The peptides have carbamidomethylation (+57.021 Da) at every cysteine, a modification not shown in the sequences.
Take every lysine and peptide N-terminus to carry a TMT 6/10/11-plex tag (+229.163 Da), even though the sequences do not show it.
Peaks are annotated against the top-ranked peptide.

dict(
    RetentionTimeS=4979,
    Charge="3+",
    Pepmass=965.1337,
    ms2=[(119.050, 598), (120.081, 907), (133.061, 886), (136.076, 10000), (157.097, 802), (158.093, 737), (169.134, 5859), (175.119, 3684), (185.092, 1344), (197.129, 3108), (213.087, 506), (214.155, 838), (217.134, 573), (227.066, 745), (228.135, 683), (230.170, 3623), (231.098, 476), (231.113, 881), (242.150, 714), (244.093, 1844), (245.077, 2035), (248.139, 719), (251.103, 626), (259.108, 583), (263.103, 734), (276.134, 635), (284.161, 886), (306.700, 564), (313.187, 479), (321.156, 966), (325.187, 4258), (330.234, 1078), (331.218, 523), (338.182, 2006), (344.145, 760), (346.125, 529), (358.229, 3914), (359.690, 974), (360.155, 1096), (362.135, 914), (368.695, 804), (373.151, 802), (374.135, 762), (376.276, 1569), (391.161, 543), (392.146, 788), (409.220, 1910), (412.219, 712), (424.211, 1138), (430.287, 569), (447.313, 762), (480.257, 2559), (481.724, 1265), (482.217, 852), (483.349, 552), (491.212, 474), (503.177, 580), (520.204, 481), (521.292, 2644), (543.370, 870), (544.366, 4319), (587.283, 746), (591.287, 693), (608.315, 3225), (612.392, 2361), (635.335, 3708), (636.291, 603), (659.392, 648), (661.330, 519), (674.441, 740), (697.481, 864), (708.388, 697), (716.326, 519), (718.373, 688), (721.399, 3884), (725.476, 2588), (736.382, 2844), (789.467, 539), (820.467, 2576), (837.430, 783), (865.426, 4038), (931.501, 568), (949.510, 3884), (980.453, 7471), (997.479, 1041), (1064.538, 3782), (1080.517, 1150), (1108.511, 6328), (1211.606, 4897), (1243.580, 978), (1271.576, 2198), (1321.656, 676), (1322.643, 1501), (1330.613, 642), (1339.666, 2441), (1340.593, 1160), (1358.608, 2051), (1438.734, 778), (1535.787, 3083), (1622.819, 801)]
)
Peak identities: 175.12 -> y1; 338.18 -> y2; 409.22 -> y3; 480.26 -> y4; 608.32 -> y5; 721.40 -> y6; 820.47 -> y7; 949.51 -> y8; 1064.54 -> y9; 1211.61 -> y10; 1339.67 -> y11; 1438.73 -> y12; 1535.79 -> y13; 1622.82 -> y14; 358.23 -> b1; 521.29 -> b2; 635.34 -> b3; 736.38 -> b4; 865.43 -> b5; 980.45 -> b6; 1108.51 -> b7; 1271.58 -> b8; 1358.61 -> b9; 158.09 -> y1-NH3; 321.16 -> y2-NH3; 591.29 -> y5-NH3; 931.50 -> y8-H2O; 1321.66 -> y11-H2O; 1322.64 -> y11-NH3; 661.33 -> y11-H2O(2+); 718.37 -> b4-H2O; 1340.59 -> b9-H2O; 330.23 -> a1; 708.39 -> a4; 837.43 -> a5; 1080.52 -> a7; 1243.58 -> a8; 1330.61 -> a9; 157.10 -> internal SP-CO; 169.13 -> internal PV-CO; 185.09 -> internal SP; 197.13 -> internal PV; 213.09 -> internal TE-H2O; 214.16 -> internal IQ-CO; 227.07 -> internal ED-H2O; 228.14 -> internal VQ; 231.10 -> internal TE; 242.15 -> internal IQ; 244.09 -> internal DQ; 245.08 -> internal ED; 248.14 -> internal QF-CO; 251.10 -> internal YS; 263.10 -> internal FD; 276.13 -> internal QF; 284.16 -> internal SPV; 313.19 -> internal IQA; 325.19 -> internal PVQ; 344.15 -> internal DEV; 346.13 -> internal TED; 374.14 -> internal FDE-H2O; 391.16 -> internal QFD; 392.15 -> internal FDE; 412.22 -> internal SPVQ; 491.21 -> internal FDEV; 520.20 -> internal QFDE; 587.28 -> internal PVQFD; 716.33 -> internal PVQFDE; 120.08 -> immonium F; 136.08 -> immonium Y; 230.17 -> cleaved tag
Match: QYNTEDQYSPVQFDEVIQAAYR
Posterior probability: 99%
Modified residues: only the fixed ones; Chemical formula: C126[13C]4H190N31[15N]O43; Calculated mass: 2892.3769 Da; Error: +0.8 ppm; Backbone bonds with an ion: 21 of 21; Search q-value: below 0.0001; From protein: Phycobilisome rod-core linker polypeptide (Synpcc7942_2030, Q31LK9); Residues: 30-51; Precursor neutral mass: 2892.379 Da; Residues whose order the peaks leave open: none

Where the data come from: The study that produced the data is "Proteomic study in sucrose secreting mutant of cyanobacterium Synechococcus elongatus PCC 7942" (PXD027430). The origin of the sample is Synechococcus elongatus PCC 7942 = FACHB-805. Proteomic analysis of a Synechococcus elongatus PCC 7942 strain engineered for inducible sucrose secretion, to see how sucrose export changes the proteome. Samples were TMT-labelled and pooled, so the single run holds several conditions mixed together. Sample details: strain: PCC 7942. Protein cleavage by trypsin. The instrument in this experiment was Q Exactive HF.